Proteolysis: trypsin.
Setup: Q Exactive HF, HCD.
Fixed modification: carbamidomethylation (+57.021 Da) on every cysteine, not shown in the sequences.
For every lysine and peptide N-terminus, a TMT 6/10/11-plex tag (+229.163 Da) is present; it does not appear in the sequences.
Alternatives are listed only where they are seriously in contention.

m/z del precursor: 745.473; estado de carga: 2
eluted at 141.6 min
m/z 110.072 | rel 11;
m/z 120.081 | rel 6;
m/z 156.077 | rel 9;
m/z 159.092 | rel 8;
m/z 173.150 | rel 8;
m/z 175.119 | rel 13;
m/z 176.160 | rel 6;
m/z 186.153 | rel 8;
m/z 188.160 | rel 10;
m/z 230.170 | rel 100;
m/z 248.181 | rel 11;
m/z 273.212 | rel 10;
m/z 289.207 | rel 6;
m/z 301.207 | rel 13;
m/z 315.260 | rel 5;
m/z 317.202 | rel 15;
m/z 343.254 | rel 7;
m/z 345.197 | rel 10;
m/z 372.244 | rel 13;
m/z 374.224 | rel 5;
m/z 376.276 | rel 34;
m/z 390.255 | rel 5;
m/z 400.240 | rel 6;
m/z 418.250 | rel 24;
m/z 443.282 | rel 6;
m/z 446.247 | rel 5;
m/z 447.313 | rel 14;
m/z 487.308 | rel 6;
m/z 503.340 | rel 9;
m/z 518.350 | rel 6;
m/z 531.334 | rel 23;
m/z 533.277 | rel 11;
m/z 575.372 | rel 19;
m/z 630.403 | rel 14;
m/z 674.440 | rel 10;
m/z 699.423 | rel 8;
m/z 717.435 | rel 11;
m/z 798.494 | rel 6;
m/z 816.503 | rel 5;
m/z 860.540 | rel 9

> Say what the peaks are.
376.276 (y1), 447.313 (y2), 518.350 (y3), 575.372 (y4), 674.440 (y5), 860.540 (y7), 317.202 (b1), 418.250 (b2), 531.334 (b3), 630.403 (b4), 717.435 (b5), 816.503 (b6), 400.240 (b2-H2O), 699.423 (b5-H2O), 798.494 (b6-H2O), 289.207 (a1), 390.255 (a2), 503.340 (a3), 230.170 (cleaved tag)

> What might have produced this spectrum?
1. STLVSVVGAAK (0.99)

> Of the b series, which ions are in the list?
b1, b2, b3, b4, b5 and b6.

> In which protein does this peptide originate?
Carbohydrate kinase PfkB domain-containing protein (EHUX00137_LOCUS20132, A0A7S3SFY6), residues 153 to 163; it is shared, with other genes numbering 3.